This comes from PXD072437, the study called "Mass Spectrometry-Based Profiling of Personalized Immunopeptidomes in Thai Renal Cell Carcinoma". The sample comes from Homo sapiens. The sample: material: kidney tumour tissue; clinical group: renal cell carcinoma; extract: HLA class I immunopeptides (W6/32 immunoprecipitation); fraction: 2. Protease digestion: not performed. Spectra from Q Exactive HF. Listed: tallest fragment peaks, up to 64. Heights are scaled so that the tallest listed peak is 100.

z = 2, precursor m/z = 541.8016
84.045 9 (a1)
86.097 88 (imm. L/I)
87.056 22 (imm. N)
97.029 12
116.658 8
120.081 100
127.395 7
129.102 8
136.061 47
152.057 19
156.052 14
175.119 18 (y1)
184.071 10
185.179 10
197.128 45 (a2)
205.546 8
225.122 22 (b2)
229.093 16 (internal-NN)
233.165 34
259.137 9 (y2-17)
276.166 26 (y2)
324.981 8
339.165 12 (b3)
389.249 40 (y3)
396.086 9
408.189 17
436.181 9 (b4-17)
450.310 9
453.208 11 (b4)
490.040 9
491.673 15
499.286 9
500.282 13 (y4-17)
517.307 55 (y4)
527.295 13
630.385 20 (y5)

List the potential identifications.
[Gln->pyro-Glu]-QLNNIQITR
How sure: confident, 99%
Also possible: none